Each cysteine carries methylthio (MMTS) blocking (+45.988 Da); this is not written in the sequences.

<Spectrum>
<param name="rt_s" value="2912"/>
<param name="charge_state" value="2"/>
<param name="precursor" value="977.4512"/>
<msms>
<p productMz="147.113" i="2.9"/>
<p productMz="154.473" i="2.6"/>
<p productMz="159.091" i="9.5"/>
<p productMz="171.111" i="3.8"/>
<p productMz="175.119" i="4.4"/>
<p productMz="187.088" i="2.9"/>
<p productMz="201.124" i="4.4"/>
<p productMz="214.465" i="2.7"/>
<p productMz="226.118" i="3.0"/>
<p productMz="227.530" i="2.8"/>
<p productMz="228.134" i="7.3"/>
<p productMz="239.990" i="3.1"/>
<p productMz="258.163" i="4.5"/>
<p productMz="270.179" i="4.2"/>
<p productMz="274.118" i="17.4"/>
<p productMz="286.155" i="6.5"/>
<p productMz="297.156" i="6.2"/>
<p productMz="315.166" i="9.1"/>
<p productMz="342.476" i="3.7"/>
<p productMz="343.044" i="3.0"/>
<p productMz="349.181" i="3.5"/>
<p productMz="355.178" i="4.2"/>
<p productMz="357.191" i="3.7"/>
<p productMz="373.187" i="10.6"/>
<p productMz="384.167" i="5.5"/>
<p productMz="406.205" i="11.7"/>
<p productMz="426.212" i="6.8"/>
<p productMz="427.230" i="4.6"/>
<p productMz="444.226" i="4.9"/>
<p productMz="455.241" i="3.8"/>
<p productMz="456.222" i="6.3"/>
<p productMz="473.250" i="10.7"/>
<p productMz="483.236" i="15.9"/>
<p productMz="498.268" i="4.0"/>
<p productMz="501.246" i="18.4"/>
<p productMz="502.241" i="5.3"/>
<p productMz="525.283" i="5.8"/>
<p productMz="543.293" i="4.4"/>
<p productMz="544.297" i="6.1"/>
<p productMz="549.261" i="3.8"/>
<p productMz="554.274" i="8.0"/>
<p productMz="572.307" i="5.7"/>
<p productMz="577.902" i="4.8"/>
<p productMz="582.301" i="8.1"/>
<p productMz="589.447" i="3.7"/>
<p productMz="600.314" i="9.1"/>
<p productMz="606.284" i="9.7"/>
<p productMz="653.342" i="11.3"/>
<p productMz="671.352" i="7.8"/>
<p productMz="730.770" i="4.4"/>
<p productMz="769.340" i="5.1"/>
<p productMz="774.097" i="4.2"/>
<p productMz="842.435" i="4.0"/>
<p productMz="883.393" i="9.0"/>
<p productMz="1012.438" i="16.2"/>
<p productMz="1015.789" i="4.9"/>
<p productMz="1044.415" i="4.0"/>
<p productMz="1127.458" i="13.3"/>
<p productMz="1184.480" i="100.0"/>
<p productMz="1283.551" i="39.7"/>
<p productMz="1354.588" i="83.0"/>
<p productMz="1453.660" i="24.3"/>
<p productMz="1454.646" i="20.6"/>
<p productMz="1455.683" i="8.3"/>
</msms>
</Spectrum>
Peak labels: y1 +R (175.12), y3 +SS (349.18), y4 +G (406.21), y5 +E[Methyl] (549.26), y6 +G (606.28), y7 +Y (769.34), y8 +N (883.39), y9 +E (1012.44), y10 +D (1127.46), y11 +G (1184.48), y12 +V (1283.55), y13 +A (1354.59), y14 +V (1453.66), b3 +AGV (228.13), b4 +S (315.17), b5 +W (501.25), b6 +V (600.31), b7 +A (671.35), b4-H2O (297.16), b5-H2O (483.24), b6-H2O (582.30), b7-H2O (653.34), a5 (473.25), internal VA (171.11), internal VAV (270.18), internal SW (274.12), internal WV (286.16), internal VSW-H2O (355.18), internal WVA (357.19), internal VSW (373.19), internal SWVA (444.23), imm W (159.09)
Candidates:
* AGVSWVAVGDENYGE[Methyl]GSSR, probability 90%
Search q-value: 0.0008
Measured neutral mass: 1952.888 Da

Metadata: Material from Diaphorina citri was analysed. Proteins were digested with trypsin. Instrument = Q Exactive.